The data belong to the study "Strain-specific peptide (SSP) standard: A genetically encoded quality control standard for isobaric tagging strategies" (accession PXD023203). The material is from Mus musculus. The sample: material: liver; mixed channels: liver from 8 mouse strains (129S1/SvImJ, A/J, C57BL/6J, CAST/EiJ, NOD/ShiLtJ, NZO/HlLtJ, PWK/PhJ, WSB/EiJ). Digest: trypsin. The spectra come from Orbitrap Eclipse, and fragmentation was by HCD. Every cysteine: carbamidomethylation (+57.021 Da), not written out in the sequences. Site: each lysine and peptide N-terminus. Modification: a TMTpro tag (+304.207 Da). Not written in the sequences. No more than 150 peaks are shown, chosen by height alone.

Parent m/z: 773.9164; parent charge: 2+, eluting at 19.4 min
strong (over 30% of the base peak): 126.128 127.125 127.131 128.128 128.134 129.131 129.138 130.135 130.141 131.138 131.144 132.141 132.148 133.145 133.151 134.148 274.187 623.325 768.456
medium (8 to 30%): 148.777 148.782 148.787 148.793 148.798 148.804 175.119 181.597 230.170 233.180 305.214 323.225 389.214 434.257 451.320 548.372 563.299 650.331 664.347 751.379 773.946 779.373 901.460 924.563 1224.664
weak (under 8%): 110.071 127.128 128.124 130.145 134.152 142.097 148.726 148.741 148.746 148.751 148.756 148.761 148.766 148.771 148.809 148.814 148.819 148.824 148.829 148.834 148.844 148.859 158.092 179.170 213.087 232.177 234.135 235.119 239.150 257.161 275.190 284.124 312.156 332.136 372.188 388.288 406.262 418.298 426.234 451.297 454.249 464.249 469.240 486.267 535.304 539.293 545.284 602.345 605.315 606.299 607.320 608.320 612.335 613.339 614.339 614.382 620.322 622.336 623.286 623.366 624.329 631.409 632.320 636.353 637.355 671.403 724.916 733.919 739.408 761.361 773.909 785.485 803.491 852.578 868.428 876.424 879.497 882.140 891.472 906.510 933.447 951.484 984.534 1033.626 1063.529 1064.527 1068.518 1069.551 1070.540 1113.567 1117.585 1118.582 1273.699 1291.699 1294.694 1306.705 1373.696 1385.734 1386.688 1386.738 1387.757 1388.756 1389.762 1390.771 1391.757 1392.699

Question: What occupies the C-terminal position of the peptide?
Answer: Residue: lysine (K).

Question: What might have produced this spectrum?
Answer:
1. EESEPGYK	99%

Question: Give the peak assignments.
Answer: 126.128 tag reporter | 127.125 tag reporter | 127.128 tag reporter | 127.131 tag reporter | 128.124 tag reporter | 128.128 tag reporter | 128.134 tag reporter | 129.131 tag reporter | 129.138 tag reporter | 130.135 tag reporter | 130.141 tag reporter | 130.145 tag reporter | 131.138 tag reporter | 131.144 tag reporter | 132.141 tag reporter | 132.148 tag reporter | 133.145 tag reporter | 133.151 tag reporter | 134.148 tag reporter | 134.152 tag reporter | 305.214 whole tag | 406.262 a1+ | 434.257 b1+ | 451.320 y1+ | 535.304 a2+ | 545.284 b2-H2O+ | 563.299 b2+ | 614.382 y2+ | 622.336 a3+ | 632.320 b3-H2O+ | 650.331 b3+ | 671.403 y3+ | 751.379 a4+ | 761.361 b4-H2O+ | 768.456 y4+ | 773.909 parent++ | 779.373 b4+ | 876.424 b5+ | 933.447 b6+ | 984.534 y6+ | 1113.567 y7+